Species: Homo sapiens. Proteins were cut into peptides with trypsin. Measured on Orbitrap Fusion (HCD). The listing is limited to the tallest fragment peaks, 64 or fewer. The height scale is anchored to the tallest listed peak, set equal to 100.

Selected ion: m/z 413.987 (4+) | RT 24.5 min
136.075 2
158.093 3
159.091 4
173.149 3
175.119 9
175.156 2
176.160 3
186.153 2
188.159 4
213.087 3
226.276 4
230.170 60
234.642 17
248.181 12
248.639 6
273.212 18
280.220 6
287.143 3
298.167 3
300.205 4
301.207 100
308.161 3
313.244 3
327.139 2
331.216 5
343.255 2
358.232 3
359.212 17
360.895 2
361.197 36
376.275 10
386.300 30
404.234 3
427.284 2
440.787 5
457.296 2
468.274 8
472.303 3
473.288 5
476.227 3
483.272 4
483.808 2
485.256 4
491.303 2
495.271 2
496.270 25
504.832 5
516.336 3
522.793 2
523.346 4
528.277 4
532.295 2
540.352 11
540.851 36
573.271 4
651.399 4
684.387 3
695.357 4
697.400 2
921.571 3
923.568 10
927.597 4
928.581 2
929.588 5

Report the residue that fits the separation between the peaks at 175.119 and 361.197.
The separation is 186.078, consistent with tryptophan (W) at residue mass 186.079.

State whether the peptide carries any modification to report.
Yes, it bears a TMT 6/10/11-plex tag on the N-terminus and a TMT 6/10/11-plex tag on K4.

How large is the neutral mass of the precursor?
It comes to 1651.919 Da, via (m/z − 1.00728) × 4.

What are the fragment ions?
175.119 y(1) +R, 361.197 y(2) +W, 476.227 y(3) +D, 573.271 y(4) +P, 287.143 y(4) 2+, 522.793 y(6) 2+ +K(tmt)N, 359.212 b(1) +(tmt)-E, 496.270 b(2) +H, 248.639 b(2) 2+, 483.808 b(4) 2+ +IK(tmt), 360.895 b(5) 3+ +N, 158.093 y(1)-NH3, 331.216 a(1), 468.274 a(2), 684.387 int K(tmt)NPD, 159.091 imm W, 230.170 tag ion

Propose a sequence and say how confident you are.
(tmt)-EHIK(tmt)NPDWR (prob. 99%)

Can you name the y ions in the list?
y1, y2, y3, y4 and y6.